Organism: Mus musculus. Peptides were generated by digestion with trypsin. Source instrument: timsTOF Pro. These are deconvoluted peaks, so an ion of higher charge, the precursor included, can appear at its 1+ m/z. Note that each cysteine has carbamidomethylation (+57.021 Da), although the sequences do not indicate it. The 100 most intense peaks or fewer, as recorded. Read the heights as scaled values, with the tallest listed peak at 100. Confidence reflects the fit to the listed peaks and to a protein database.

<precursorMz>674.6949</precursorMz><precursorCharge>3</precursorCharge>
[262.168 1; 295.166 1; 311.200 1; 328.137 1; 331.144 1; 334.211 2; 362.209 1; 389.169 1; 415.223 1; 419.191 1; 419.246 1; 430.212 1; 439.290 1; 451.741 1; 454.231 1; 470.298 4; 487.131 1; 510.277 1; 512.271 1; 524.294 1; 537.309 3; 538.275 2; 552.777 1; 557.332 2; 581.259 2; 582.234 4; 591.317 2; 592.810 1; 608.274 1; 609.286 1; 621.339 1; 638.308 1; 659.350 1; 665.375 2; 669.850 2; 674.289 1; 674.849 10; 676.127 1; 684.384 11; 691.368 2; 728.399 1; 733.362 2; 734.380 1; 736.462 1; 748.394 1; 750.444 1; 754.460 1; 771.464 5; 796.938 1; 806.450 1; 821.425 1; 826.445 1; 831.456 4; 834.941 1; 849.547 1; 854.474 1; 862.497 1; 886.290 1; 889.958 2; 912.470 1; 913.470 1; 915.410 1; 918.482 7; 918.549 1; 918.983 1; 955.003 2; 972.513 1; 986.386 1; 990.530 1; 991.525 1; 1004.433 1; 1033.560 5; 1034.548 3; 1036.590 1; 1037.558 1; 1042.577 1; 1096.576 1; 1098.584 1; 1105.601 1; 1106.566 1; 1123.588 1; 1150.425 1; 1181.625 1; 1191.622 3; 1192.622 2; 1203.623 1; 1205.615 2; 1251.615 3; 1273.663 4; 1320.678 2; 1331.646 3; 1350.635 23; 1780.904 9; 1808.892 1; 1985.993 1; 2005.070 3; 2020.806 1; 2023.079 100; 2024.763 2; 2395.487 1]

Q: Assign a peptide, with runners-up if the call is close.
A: LKDLSK(+86.04)FDASFFGVHPK
Match confidence: fairly confident

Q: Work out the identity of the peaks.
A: y5 (537.31), y6 (684.38), y7 (831.46), y8 (918.48), y10^2 (552.78), y11 (1251.62), y15 (1780.90), y16^2 (955.00), b4 (470.30), b5 (557.33), b6 (771.46), b8 (1033.56), b10 (1191.62), b11^2 (669.85), b14^2 (821.43), b15^2 (889.96), y9-NH3 (972.51), b11-H2O (1320.68), b12-H2O^2 (734.38), b10+i (1192.62)

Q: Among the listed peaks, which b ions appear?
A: b4, b5, b6, b8, b10, b11, b14 and b15.

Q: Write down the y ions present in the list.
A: y5, y6, y7, y8, y10, y11, y15 and y16.

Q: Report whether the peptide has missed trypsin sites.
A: 1, after K2.